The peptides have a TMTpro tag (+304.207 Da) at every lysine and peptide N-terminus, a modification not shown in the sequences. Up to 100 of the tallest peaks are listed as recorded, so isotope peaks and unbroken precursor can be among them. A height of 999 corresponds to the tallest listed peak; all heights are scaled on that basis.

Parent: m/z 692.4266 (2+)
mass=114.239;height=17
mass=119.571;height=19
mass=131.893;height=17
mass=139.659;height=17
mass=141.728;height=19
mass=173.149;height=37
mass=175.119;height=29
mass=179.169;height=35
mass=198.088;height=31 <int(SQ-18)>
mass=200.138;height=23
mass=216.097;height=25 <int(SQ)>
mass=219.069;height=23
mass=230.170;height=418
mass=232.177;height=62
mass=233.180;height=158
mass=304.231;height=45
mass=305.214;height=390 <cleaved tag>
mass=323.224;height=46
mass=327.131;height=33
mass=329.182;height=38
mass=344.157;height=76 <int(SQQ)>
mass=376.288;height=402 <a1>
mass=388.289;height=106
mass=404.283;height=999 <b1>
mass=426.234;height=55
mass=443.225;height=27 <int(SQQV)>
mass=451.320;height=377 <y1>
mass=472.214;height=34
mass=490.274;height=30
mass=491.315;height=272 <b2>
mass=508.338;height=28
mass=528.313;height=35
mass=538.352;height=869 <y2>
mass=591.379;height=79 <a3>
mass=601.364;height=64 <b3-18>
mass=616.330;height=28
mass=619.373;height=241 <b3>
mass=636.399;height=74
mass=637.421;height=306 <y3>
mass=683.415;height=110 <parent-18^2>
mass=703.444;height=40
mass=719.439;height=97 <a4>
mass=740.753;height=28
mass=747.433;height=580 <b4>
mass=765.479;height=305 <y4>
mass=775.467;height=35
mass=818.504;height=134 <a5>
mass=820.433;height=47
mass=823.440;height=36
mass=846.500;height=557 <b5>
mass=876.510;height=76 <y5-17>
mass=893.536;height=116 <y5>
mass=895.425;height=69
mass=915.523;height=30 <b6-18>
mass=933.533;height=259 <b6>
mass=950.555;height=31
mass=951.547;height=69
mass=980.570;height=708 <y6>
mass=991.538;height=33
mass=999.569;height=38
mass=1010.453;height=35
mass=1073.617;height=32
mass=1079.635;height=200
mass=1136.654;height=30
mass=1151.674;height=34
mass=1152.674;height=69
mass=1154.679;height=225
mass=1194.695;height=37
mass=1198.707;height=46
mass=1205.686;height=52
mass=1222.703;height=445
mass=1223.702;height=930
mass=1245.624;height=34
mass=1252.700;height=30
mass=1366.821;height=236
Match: VSQQVSK, near certain
PTMs: only the fixed ones | Elemental formula: C48[13C]14H108N12[15N]4O18 | Precursor error: +0.6 ppm | Intensity explained: 62% | Bonds covered: 6 of 6 | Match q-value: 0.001 | Order taken from the database: none

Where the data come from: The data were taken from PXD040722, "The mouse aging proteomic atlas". Source organism: Mus musculus. The sample: strain: C57BL/6J; genotype: wild type; mixed in run: ages 6, 15, 24 and 30 months. Digest: trypsin. Run on Orbitrap Fusion Lumos.